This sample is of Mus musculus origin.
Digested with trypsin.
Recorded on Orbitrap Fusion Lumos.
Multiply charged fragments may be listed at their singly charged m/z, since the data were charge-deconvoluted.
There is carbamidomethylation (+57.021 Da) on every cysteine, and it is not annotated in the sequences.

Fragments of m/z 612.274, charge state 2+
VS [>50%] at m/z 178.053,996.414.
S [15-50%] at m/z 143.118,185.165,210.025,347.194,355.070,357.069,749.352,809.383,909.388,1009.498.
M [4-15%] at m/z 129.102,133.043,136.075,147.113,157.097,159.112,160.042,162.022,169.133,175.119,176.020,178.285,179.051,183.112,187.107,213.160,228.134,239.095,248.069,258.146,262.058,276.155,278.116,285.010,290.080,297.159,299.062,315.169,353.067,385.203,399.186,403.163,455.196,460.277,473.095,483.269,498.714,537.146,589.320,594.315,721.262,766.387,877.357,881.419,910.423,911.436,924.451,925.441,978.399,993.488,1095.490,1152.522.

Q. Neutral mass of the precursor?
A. It is 1222.533 Da, since (m/z − 1.00728) × 2 gives that value.

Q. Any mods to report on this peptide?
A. No, there is none to report.

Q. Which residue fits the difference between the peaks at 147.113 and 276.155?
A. It works out to 129.042, which fits glutamate (E) (residue mass 129.043).

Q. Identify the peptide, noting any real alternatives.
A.
* AGVSCCELAEK 99%

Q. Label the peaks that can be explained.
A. 996.414 is y8, 749.352 is y6, 909.388 is y7, 347.194 is y3, 147.113 is y1, 129.102 is y1-H2O, 228.134 is b3, 498.714 is y8^2, 460.277 is y4, 276.155 is y2, 589.320 is y5, 455.196 is y7^2, 403.163 is int(CEL), 1095.490 is y9, 258.146 is y2-H2O, 315.169 is b4, 978.399 is y8-H2O, 537.146 is int(SCCE), 1152.522 is y10, 133.043 is imm(C(cam)), 877.357 is b8, 297.159 is b4-H2O

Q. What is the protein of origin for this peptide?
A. 28S rRNA (cytosine-C(5))-methyltransferase (Nsun5, Q8K4F6), residues 274 to 284.

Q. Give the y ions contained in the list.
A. y1, y2, y3, y4, y5, y6, y7, y8, y9 and y10.

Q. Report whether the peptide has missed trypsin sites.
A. Missed cleavages: none.